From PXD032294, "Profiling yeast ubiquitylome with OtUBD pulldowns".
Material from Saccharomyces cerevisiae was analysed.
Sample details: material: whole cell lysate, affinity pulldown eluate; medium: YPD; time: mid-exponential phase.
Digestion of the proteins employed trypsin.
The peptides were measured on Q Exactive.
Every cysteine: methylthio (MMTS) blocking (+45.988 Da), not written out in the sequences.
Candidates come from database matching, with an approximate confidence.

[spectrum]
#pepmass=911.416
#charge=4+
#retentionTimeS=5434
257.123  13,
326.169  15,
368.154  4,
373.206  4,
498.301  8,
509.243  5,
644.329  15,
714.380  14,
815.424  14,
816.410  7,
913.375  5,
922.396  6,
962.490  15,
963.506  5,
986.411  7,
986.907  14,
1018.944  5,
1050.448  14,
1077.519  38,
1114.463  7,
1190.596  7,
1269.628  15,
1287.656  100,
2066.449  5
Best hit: SLGNHVM[+15.9949]GM[+15.9949]IEDDHSTSQQQQPLDFTSEHTLK (fairly high, 90%)
Mods: oxidation on M7 and oxidation on M9
Theoretical neutral mass: 3641.6362 Da
Explained intensity: 92%
Backbone bonds with an ion: 12 of 31
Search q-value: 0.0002
Protein match: Protein SLA2 (SLA2, P33338)
Residues: 899-930
Organism: Saccharomyces cerevisiae
Precursor neutral mass: 3641.635 Da
Residues the ladder does not order: S1-H5, V6-S17, S27-E28, H29-K32
Assigned peaks: [(1287.656, "y11"), (1077.519, "y9"), (1269.628, "y11-18"), (962.490, "y8"), (644.329, "y11^2+"), (326.169, "PLD internal"), (714.380, "y6"), (1050.448, "b19^2+"), (815.424, "y7"), (986.907, "b18^2+ 13C"), (257.123, "QQ internal"), (498.301, "y4"), (1114.463, "b20^2+"), (1190.596, "y10"), (986.411, "b18^2+"), (922.396, "b17^2+"), (509.243, "b5"), (913.375, "b17-18^2+"), (368.154, "EHT internal")]